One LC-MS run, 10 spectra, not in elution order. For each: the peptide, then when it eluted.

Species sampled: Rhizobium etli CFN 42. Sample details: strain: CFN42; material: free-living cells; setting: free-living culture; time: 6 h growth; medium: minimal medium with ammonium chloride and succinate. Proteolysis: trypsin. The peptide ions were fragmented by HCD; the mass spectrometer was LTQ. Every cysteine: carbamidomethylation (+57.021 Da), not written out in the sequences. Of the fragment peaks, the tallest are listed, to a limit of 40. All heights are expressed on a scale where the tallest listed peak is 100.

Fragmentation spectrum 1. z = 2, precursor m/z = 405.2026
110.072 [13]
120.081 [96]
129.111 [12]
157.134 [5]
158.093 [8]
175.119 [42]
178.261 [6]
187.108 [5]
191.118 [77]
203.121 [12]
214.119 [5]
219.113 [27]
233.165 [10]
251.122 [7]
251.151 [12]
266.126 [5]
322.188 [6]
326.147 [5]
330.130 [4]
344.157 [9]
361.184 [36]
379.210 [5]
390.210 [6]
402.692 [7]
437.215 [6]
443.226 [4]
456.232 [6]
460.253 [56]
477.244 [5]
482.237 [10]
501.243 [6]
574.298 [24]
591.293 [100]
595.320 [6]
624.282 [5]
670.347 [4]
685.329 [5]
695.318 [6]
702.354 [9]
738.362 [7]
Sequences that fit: {"AFMVGER": "very high"}
Marked peaks: 175.119 y(1); 361.184 y(3); 460.253 y(4); 591.293 y(5); 738.362 y(6); 219.113 b(2); 158.093 y(1)-17; 344.157 y(3)-17; 443.226 y(4)-17; 191.118 a(2); 120.081 Imm-F
Recorded at 58.3 min

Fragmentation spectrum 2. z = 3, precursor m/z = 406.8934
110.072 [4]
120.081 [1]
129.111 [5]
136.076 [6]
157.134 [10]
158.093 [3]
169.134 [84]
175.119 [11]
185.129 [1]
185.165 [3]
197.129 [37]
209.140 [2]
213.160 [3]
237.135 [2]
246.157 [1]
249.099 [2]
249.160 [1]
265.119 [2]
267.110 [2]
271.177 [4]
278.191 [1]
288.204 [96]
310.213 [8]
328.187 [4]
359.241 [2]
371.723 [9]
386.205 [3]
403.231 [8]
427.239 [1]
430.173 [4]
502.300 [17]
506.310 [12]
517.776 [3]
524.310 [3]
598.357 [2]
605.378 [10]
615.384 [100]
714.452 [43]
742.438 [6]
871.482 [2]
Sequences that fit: {"ALYEHVFLAR": "very high"}
Marked peaks: 175.119 y(1); 246.157 y(2); 359.241 y(3); 506.310 y(4); 605.378 y(5); 742.438 y(6); 371.723 y(6)^2+; 871.482 y(7); 517.776 y(8)^2+; 185.129 b(2); 158.093 y(1)-17; 427.239 y(7)-18^2+; 157.134 a(2); 110.072 Imm-H; 120.081 Imm-F; 136.076 Imm-Y
Recorded at 95.9 min

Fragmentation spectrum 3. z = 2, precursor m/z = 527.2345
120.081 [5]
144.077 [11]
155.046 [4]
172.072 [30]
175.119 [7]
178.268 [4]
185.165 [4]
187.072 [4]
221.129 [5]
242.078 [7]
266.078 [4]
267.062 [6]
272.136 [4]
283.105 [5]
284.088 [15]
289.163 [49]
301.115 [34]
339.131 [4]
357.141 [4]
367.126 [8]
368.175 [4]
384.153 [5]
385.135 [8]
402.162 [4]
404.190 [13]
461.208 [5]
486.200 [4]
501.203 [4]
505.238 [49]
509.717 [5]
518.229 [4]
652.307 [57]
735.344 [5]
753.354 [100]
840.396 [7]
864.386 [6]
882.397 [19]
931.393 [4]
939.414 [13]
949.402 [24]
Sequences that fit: {"NGETFTDNR": "very high"}
Marked peaks: 175.119 y(1); 289.163 y(2); 404.190 y(3); 505.238 y(4); 652.307 y(5); 753.354 y(6); 882.397 y(7); 939.414 y(8); 172.072 b(2); 301.115 b(3); 402.162 b(4); 272.136 y(2)-17; 735.344 y(6)-18; 368.175 y(6)-18^2+; 864.386 y(7)-18; 461.208 y(8)-18^2+; 155.046 b(2)-17; 283.105 b(3)-18; 284.088 b(3)-17; 384.153 b(4)-18; 385.135 b(4)-17; 144.077 a(2); 518.229 parent-18^2+; 187.072 GE internal; 120.081 Imm-F
Recorded at 35.3 min

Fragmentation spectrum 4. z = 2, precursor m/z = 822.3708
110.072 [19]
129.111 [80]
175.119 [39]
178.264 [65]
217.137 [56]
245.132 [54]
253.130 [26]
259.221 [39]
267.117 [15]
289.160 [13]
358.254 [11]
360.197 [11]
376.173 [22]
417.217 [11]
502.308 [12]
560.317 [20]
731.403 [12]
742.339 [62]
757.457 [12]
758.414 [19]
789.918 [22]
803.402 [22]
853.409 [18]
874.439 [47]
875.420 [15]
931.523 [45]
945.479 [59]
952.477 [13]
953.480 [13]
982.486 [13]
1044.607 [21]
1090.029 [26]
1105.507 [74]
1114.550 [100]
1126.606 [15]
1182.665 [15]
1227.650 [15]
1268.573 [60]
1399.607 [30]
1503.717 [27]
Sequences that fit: {"MLMYCAANEGQLSR": "very high"}
Marked peaks: 175.119 y(1); 560.317 y(5); 803.402 y(7); 874.439 y(8); 945.479 y(9); 1105.507 y(10); 1268.573 y(11); 1399.607 y(12); 245.132 b(2); 376.173 b(3); 217.137 a(2)
Recorded at 99.4 min

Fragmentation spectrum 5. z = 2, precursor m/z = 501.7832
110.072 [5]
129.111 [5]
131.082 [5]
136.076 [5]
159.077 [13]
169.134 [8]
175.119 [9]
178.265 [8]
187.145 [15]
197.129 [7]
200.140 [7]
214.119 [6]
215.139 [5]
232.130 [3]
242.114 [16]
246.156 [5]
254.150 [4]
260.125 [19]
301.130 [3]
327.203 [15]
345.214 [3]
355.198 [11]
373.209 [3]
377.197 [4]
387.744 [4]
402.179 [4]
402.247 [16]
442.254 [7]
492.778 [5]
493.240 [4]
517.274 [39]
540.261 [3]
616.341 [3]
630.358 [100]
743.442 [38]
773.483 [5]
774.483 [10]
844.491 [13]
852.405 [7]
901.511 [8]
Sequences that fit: {"TGTIIDNIR": "very high"}
Marked peaks: 175.119 y(1); 402.247 y(3); 517.274 y(4); 630.358 y(5); 743.442 y(6); 844.491 y(7); 901.511 y(8); 159.077 b(2); 260.125 b(3); 373.209 b(4); 442.254 y(8)-18^2+; 242.114 b(3)-18; 355.198 b(4)-18; 131.082 a(2); 232.130 a(3); 345.214 a(4); 492.778 parent-18^2+; 187.145 TI-28 internal; 197.129 TI-18 internal; 215.139 TI internal
Recorded at 81.2 min

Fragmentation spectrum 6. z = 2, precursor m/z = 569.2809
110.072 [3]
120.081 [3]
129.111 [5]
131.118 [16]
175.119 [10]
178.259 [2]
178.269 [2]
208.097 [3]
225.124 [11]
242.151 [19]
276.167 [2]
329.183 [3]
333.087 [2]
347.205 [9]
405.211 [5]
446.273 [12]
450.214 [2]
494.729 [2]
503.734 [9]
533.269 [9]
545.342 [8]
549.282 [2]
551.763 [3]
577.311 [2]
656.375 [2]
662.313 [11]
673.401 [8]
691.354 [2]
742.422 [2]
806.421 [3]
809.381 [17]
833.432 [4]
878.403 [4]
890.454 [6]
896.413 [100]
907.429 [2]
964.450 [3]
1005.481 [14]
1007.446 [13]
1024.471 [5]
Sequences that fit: {"LQSFEQTER": "very high"}
Marked peaks: 175.119 y(1); 405.211 y(3); 533.269 y(4); 662.313 y(5); 809.381 y(6); 896.413 y(7); 1024.471 y(8); 242.151 b(2); 329.183 b(3); 878.403 y(7)-18; 1007.446 y(8)-17; 503.734 y(8)-18^2+; 225.124 b(2)-17; 120.081 Imm-F
Probable co-eluting peptide: MDGCQVVATR, 2+, precursor 568.76. Ions: 276.167 y(2); 347.205 y(3); 446.273 y(4); 545.342 y(5); 673.401 y(6); 833.432 y(7); 890.454 y(8); 1005.481 y(9)
Recorded at 47.8 min

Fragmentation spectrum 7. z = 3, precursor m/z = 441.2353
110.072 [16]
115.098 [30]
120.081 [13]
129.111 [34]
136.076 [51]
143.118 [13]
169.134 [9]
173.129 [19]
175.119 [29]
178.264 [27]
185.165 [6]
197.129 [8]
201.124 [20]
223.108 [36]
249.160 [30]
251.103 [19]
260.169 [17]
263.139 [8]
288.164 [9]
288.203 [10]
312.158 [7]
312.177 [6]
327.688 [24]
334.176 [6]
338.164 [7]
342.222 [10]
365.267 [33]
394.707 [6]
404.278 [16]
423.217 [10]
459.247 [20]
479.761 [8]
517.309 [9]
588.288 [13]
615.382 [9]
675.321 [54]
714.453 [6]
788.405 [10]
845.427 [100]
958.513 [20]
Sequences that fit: {"LSYIGLSEFHR": "very high"}
Marked peaks: 175.119 y(1); 312.177 y(2); 459.247 y(3); 588.288 y(4); 675.321 y(5); 338.164 y(5)^2+; 788.405 y(6); 394.707 y(6)^2+; 845.427 y(7); 423.217 y(7)^2+; 958.513 y(8); 479.761 y(8)^2+; 201.124 b(2); 173.129 a(2); 223.108 SY-28 internal; 251.103 SY internal; 334.176 YIG internal; 110.072 Imm-H; 120.081 Imm-F; 136.076 Imm-Y
Recorded at 107.1 min

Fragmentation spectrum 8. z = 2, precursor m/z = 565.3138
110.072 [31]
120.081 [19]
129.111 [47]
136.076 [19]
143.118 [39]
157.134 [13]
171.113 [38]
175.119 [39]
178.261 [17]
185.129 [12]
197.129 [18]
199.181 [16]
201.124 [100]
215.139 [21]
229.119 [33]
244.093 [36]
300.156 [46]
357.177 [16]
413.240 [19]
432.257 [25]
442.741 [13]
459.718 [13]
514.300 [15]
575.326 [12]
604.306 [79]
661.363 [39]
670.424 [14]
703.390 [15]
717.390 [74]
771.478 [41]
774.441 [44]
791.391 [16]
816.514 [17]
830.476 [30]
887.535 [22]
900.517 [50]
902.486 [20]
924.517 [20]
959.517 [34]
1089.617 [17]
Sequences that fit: {"AVEIIGDISGR": "very high"}
Marked peaks: 175.119 y(1); 432.257 y(4); 604.306 y(6); 717.390 y(7); 830.476 y(8); 959.517 y(9); 171.113 b(2); 300.156 b(3); 413.240 b(4); 143.118 a(2)
Recorded at 105.3 min

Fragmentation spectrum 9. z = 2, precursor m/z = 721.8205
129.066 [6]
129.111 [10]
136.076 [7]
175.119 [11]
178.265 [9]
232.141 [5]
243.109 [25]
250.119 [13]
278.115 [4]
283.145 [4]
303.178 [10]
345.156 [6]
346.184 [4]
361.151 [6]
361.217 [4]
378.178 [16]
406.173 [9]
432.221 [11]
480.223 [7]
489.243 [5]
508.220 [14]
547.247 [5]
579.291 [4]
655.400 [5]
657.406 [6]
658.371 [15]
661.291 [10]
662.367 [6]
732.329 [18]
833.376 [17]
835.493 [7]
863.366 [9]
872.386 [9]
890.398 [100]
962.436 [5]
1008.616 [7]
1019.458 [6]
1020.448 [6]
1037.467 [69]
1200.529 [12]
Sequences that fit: {"GANYFGTANDEQR": "very high"}
Marked peaks: 175.119 y(1); 303.178 y(2); 432.221 y(3); 547.247 y(4); 661.291 y(5); 732.329 y(6); 833.376 y(7); 890.398 y(8); 1037.467 y(9); 1200.529 y(10); 129.066 b(2); 243.109 b(3); 406.173 b(4); 872.386 y(8)-18; 1019.458 y(9)-18; 1020.448 y(9)-17; 378.178 a(4); 250.119 NY-28 internal; 278.115 NY internal; 136.076 Imm-Y
Recorded at 59.7 min

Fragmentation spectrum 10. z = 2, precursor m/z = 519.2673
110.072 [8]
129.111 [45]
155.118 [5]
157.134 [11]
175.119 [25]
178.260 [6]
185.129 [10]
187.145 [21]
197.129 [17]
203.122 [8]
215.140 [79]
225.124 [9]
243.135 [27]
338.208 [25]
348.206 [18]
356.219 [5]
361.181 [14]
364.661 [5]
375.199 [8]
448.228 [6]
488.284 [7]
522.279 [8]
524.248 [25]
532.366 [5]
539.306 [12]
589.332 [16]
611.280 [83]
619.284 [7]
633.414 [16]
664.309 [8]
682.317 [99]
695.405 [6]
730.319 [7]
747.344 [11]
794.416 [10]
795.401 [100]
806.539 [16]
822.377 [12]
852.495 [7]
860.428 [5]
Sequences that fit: {"EILASYGER": "very high"}
Marked peaks: 175.119 y(1); 361.181 y(3); 524.248 y(4); 611.280 y(5); 682.317 y(6); 795.401 y(7); 243.135 b(2); 356.219 b(3); 664.309 y(6)-18; 225.124 b(2)-18; 338.208 b(3)-18; 215.140 a(2); 157.134 LA-28 internal; 185.129 LA internal
Recorded at 67.2 min